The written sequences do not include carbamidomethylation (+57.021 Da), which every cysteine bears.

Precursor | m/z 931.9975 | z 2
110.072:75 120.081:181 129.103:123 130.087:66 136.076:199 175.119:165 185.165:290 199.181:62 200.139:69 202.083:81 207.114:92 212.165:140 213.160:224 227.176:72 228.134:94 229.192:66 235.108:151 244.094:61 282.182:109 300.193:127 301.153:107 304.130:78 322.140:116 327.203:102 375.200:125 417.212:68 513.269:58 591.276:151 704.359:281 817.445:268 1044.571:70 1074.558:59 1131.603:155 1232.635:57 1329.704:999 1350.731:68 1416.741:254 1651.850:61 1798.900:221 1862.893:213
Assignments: 120.081 = Imm-F | 175.119 = y1 | 185.165 = a2 | 199.181 = LI-28 internal | 200.139 = NL-28 internal | 202.083 = SN internal | 207.114 = SF-28 internal | 213.160 = b2 | 227.176 = LI internal | 228.134 = NL internal | 235.108 = SF internal | 282.182 = b3-18 | 300.193 = b3 | 304.130 = SFS-18 internal | 322.140 = SFS internal | 375.200 = y3 | 513.269 = PTSNL internal | 591.276 = y5 | 704.359 = y6 | 817.445 = y7 | 1044.571 = y9 | 1131.603 = y10 | 1329.704 = y12 | 1416.741 = y13
Call: LVSFSPTSNLILTDAER
Posterior probability: 99%
Runners-up: nothing close
PTMs: none
Molecular formula: C82H135N21O28
Calculated monoisotopic mass: 1861.9785 Da
Precursor error: +1.0 ppm
Intensity explained: 72%
Backbone bonds with an ion: 11 of 16
Protein: U6 snRNA-associated Sm-like protein LSm5p (Tb06.26G9.990, D6XIG3)
Location: 32-48
Taxon: Trypanosoma brucei

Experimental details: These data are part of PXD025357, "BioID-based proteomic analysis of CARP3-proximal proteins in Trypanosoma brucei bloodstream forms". The biological material was derived from Trypanosoma brucei. The sample: material: cells; time: bloodstream form. Digest: trypsin. Note that the instrument was Q Exactive. Peaks come from MaxQuant's processed lists, in which most multiply charged fragments are given as 1+.